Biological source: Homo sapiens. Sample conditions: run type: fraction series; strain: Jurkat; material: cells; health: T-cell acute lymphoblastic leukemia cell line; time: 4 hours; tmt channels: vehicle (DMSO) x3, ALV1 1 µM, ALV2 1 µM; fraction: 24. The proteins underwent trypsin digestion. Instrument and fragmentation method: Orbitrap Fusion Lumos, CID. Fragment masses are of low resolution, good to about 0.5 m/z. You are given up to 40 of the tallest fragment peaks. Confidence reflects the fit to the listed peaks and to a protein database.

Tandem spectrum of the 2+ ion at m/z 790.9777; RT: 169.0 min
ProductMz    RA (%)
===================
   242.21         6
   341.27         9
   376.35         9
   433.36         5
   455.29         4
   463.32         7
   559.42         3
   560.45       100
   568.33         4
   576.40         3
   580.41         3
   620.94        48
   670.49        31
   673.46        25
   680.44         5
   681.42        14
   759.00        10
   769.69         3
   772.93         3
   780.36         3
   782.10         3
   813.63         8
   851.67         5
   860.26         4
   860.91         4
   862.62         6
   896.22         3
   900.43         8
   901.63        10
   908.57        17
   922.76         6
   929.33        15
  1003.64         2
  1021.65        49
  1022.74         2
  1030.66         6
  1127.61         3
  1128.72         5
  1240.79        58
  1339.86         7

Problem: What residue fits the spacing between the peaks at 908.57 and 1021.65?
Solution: The two peaks differ by 113.08; this matches leucine or isoleucine (L/I), residue mass 113.08.

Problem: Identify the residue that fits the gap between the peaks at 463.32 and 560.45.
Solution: The peaks are 97.13 apart, matching proline (P) with residue mass 97.05.

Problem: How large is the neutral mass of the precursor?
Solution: 1579.941 Da. Working: subtract the proton mass 1.00728 from the m/z, then multiply by 2.

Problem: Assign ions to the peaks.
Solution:
mz,ion
376.35,y1
463.32,y2
560.45,y3
673.46,y4
901.63,y6
1030.66,y7
1240.79,y9
620.94,y9++
1339.86,y10
670.49,y10++
242.21,b2
341.27,b3
680.44,b6
908.57,b8
1021.65,b9
769.69,y5-NH3
1003.64,b9-H2O
782.10,precursor-H2O++
1022.74,b9 M+1

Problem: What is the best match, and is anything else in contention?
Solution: IQVPIEDILPSK[+229.1629] (confidence 99%)

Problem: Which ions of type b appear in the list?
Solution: b2, b3, b6, b8 and b9.

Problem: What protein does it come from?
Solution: Nuclear receptor coactivator 7 (NCOA7, Q8NI08), residues 637 to 648.

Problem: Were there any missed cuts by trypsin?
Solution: None.

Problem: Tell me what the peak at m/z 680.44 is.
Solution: The peak at m/z 680.44 is the ion b6, which here means the first 6 residues (IQVPIE), charge 1+.